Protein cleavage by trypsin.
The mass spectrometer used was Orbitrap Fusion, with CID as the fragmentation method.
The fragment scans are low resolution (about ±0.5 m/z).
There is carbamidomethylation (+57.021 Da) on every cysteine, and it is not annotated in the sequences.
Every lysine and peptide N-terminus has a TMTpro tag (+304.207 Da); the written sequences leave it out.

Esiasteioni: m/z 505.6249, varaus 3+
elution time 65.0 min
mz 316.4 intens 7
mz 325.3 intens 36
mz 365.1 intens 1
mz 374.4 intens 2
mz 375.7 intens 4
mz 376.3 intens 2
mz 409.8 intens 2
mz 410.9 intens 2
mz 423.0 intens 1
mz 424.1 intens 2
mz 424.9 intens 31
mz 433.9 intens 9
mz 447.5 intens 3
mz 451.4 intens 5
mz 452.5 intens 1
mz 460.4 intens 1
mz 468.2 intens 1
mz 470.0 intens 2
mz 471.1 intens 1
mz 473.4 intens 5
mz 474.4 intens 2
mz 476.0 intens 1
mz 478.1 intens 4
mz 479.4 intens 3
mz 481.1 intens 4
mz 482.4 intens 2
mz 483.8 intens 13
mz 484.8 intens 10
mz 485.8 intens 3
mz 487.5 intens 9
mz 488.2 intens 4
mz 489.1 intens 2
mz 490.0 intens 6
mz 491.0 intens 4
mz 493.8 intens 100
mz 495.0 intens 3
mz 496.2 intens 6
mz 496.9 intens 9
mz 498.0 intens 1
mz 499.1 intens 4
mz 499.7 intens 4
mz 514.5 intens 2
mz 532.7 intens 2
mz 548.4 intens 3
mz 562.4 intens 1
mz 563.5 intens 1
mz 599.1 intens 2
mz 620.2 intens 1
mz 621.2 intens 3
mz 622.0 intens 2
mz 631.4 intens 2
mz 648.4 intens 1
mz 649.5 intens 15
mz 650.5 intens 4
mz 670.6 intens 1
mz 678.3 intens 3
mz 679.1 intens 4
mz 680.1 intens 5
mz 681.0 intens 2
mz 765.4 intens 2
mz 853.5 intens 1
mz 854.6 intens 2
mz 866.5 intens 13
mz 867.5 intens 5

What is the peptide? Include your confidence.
{"ASNTSTPTK": "90%"}

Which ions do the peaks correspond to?
y3^2 = 325.3 | b6-H2O^2 = 424.9 | b6^2 = 433.9 | y1 = 451.4 | y1+i = 452.5 | y3-H2O = 631.4 | y3 = 649.5 | y3+i = 650.5 | b4 = 678.3 | b6 = 866.5 | b6+i = 867.5

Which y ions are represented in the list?
y1 and y3.

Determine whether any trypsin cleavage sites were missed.
It has none.

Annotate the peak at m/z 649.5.
The peak at m/z 649.5 is y3: the last 3 residues (PTK), charge 1+.

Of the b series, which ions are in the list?
b4 and b6.